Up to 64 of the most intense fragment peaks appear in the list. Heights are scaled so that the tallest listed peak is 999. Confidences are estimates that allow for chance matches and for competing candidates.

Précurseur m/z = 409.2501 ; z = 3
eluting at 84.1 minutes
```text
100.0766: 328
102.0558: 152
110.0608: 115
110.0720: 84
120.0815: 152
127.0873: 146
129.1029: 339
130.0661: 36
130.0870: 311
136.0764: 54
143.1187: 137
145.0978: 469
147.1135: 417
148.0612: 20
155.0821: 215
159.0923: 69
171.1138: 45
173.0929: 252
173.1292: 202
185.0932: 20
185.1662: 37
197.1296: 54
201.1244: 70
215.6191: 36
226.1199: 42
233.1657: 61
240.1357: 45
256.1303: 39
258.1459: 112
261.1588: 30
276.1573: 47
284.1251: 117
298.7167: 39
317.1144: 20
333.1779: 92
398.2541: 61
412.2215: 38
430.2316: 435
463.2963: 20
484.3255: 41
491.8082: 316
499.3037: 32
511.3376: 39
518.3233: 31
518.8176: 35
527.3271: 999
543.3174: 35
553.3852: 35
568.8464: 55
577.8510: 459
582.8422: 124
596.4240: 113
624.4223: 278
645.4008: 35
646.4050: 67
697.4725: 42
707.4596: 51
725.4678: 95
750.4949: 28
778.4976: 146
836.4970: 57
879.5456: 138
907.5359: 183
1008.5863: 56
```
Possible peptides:
* ATAGLRLLPGEK (99%)
Monoisotopic mass: 1224.7190 Da | Mass error: +7.7 ppm | Bond coverage: 9 of 11 | Neutral mass: 1224.728 Da | Order taken from the database: L5-L7
Annotated peaks: [(147.1135, "y(1)"), (276.1573, "y(2)"), (333.1779, "y(3)"), (430.2316, "y(4)"), (215.6191, "y(4)(2+)"), (543.3174, "y(5)"), (463.2963, "y(8)(2+)"), (491.8082, "y(9)(2+)"), (527.3271, "y(10)(2+)"), (577.8510, "y(11)(2+)"), (173.0929, "b(2)"), (129.1029, "y(1)-18"), (130.0870, "y(1)-17"), (258.1459, "y(2)-18"), (412.2215, "y(4)-18"), (518.3233, "y(10)-18(2+)"), (518.8176, "y(10)-17(2+)"), (568.8464, "y(11)-18(2+)"), (155.0821, "b(2)-18"), (226.1199, "b(3)-18"), (778.4976, "b(8)-18"), (145.0978, "a(2)"), (143.1187, "int(GL-28)"), (171.1138, "int(GL)"), (284.1251, "int(PGE)"), (398.2541, "int(AGLR)"), (102.0558, "imm. E")]

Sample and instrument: This sample is of Homo sapiens origin. Experimental condition: method: Q Exactive, LC-MS/MS. The protein sample was treated with trypsin for digestion. The fragmentation method was HCD.